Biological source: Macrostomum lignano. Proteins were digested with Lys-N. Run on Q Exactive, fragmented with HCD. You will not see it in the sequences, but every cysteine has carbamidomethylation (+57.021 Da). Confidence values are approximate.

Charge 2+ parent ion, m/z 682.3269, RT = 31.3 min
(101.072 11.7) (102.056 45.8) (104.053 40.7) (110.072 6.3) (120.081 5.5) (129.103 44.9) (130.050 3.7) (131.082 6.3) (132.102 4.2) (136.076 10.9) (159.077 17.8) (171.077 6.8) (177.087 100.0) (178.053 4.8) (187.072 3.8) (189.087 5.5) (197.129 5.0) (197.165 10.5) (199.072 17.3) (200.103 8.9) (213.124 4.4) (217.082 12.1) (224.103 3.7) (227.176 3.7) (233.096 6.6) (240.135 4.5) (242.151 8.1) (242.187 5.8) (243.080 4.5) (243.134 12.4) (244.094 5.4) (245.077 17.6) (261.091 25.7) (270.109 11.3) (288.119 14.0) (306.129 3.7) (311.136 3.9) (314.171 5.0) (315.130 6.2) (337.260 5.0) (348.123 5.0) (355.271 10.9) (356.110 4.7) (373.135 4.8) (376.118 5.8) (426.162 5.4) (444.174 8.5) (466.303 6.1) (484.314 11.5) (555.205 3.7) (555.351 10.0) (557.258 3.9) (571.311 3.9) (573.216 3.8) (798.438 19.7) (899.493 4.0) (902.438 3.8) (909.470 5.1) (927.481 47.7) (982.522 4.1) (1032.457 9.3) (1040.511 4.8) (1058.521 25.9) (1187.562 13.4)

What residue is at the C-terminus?
Alanine, written A.

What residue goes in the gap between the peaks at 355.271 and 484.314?
The gap amounts to 129.043; the matching residue is glutamate (E) at residue mass 129.043.

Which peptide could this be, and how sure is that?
{"KLLEAQDEMESA": "99%"}

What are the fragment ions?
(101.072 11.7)[Q immonium] (102.056 45.8)[E immonium] (104.053 40.7)[M immonium] (110.072 6.3)[unknown] (120.081 5.5)[unknown] (129.103 44.9)[unknown] (130.050 3.7)[unknown] (131.082 6.3)[unknown] (132.102 4.2)[unknown] (136.076 10.9)[unknown] (159.077 17.8)[y2-H2O] (171.077 6.8)[unknown] (177.087 100.0)[y2] (178.053 4.8)[unknown] (187.072 3.8)[unknown] (189.087 5.5)[internal-ES-CO] (197.129 5.0)[unknown] (197.165 10.5)[unknown] (199.072 17.3)[internal-ES-H2O] (200.103 8.9)[internal-AQ] (213.124 4.4)[unknown] (217.082 12.1)[internal-ES] (224.103 3.7)[unknown] (227.176 3.7)[internal-LL] (233.096 6.6)[internal-EM-CO] (240.135 4.5)[unknown] (242.151 8.1)[unknown] (242.187 5.8)[b2] (243.080 4.5)[internal-EM-H2O] (243.134 12.4)[internal-LE] (244.094 5.4)[internal-QD] (245.077 17.6)[internal-DE] (261.091 25.7)[internal-EM] (270.109 11.3)[unknown] (288.119 14.0)[y3-H2O] (306.129 3.7)[y3] (311.136 3.9)[unknown] (314.171 5.0)[internal-LEA] (315.130 6.2)[internal-AQD] (337.260 5.0)[b3-H2O] (348.123 5.0)[internal-MES] (355.271 10.9)[b3] (356.110 4.7)[unknown] (373.135 4.8)[internal-QDE] (376.118 5.8)[internal-DEM] (426.162 5.4)[unknown] (444.174 8.5)[internal-EAQD] (466.303 6.1)[b4-H2O] (484.314 11.5)[b4] (555.205 3.7)[unknown] (555.351 10.0)[b5] (557.258 3.9)[unknown] (571.311 3.9)[unknown] (573.216 3.8)[unknown] (798.438 19.7)[b7] (899.493 4.0)[unknown] (902.438 3.8)[unknown] (909.470 5.1)[b8-H2O] (927.481 47.7)[b8] (982.522 4.1)[unknown] (1032.457 9.3)[unknown] (1040.511 4.8)[b9-H2O] (1058.521 25.9)[b9] (1187.562 13.4)[b10]

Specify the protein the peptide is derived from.
Myosin heavy chain (BOX15_Mlig030327g1, A0A267EE99), residues 1393 to 1404 (not unique: other genes encoding it, 3).

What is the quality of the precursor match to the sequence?
The m/z should be 682.3241 in theory, so the error is +4.1 ppm.

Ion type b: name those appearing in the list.
b2, b3, b4, b5, b7, b8, b9 and b10.